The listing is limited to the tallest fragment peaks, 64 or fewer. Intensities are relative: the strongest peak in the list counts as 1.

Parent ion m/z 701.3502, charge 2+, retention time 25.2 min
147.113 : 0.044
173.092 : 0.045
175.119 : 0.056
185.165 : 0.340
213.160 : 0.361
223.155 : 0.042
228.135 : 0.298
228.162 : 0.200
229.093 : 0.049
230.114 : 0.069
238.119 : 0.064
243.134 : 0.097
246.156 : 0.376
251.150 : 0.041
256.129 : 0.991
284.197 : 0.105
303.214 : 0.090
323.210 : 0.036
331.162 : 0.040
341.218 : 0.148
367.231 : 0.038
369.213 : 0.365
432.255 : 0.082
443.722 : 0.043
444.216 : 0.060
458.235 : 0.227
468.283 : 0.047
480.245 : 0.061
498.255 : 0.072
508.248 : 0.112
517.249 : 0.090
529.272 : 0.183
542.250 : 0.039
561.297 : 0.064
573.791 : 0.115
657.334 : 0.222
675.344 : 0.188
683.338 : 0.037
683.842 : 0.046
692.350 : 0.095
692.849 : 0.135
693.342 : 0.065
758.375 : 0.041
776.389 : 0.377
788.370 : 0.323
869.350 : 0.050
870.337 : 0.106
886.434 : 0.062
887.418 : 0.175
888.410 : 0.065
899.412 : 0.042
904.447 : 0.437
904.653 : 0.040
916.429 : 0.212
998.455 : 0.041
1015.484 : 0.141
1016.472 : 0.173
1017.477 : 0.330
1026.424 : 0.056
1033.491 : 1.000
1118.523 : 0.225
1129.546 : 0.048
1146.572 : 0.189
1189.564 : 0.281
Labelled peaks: 147.113 y1, 228.135 a2, 230.114 internal-QT, 238.119 b2-H2O, 243.134 internal-IE, 256.129 b2, 303.214 y2, 341.218 a3, 369.213 b3, 432.255 y3, 443.722 y7-H2O++, 444.216 y7-NH3++, 480.245 b4-H2O, 498.255 b4, 508.248 y8-H2O++, 517.249 y8++, 561.297 y4, 573.791 y9++, 657.334 y5-H2O, 675.344 y5, 692.350 precursor-H2O++, 692.849 precursor-H2O++ isotope, 758.375 y6-H2O, 776.389 y6, 886.434 y7-H2O, 887.418 y7-NH3, 904.447 y7, 1015.484 y8-H2O, 1016.472 y8-NH3, 1033.491 y8, 1129.546 y9-NH3, 1146.572 y9
Candidates:
  (fo)-NLIEQTNEERK | 0.85
Mods: formylation on the N-terminus; Monoisotopic mass: 1400.6896 Da; Mass error: -2.7 ppm; Explained intensity: 60%; Cleavages seen: 9 of 10; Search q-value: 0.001; From protein: Clusterin (CLU, Q29482); Location: 57-67; Protein's organism: Equus caballus; Precursor neutral mass: 1400.686 Da

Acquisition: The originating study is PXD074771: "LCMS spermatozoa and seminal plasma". In terms of species, the sample is from Equus caballus. Sample conditions: material: spermatozoa (semen pellet). Enzyme: trypsin. Spectra from Q Exactive HF, fragmentation method HCD.